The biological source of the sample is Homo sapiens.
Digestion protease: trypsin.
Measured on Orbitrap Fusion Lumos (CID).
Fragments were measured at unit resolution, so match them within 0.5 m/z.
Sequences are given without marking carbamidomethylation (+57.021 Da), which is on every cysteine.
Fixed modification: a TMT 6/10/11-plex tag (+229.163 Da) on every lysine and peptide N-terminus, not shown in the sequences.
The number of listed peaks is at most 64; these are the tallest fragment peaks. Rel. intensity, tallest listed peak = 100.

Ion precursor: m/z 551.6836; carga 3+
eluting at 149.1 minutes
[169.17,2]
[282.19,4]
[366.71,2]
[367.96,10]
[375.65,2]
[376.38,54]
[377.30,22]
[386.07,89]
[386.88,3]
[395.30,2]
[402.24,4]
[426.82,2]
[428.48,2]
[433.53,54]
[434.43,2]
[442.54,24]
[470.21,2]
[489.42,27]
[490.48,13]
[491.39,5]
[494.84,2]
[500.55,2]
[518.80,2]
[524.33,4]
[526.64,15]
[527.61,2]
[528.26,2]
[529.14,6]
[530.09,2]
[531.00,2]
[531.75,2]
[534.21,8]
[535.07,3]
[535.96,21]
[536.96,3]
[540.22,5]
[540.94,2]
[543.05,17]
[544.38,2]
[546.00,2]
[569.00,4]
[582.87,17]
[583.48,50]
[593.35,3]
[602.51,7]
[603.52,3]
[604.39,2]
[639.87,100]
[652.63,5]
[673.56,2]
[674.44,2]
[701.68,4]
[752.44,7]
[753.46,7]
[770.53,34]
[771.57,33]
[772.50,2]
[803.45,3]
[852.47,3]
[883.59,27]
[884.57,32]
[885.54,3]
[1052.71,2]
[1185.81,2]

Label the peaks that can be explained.
y(1) 376.38; b(6)²⁺ or y(5)²⁺ 386.07; b(7)-H2O²⁺ 433.53; y(6)²⁺ or b(7)²⁺ 442.54; y(2) 489.42; b(9)²⁺ 526.64; b(10)²⁺ 582.87; y(3) 602.51; y(3) M+1 603.52; b(11)²⁺ 639.87; y(4) 673.56; b(6) or y(5) 770.53; b(7) or y(6) 883.59

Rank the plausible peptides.
PPSATSIPAILK
Estimated probability: 99%